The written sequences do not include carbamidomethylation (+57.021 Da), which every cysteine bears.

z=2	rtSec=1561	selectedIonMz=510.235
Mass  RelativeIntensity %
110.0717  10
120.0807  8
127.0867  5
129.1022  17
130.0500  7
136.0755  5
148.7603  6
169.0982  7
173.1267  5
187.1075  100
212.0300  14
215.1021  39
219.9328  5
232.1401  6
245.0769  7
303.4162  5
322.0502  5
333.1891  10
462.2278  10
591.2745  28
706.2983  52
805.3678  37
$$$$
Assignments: [(232.14, "y2"), (333.19, "y3"), (462.23, "y4"), (591.27, "y5"), (706.30, "y6"), (805.37, "y7"), (215.10, "b2"), (187.11, "a2"), (245.08, "internal-DE")]
Likeliest peptide: DVVDEETGR
Estimated confidence: 0.99
Other possibilities: none found
PTMs: none | Formula: C40H66N12O19 | Theoretical neutral mass: 1018.4567 Da | Explained intensity: 75% | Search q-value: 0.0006 | Protein's organism: Acinetobacter junii | Observed mass: 1018.455 Da | Order not fixed by the main ion series: D1-V2, G8-R9

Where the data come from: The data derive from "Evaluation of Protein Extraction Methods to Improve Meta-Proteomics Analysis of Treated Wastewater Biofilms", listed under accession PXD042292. The study compares protein extraction methods for metaproteomics of reclaimed water biofilms. Six methods (B-PER, RIPA, PreOmics, SDS, AllPrep, Urea) were tested on a mixed culture of four bacteria, and the best four were then applied to non-chlorinated and chlorinated treated wastewater effluent biofilms. Cleaved with trypsin. Note that the instrument was Q Exactive HF.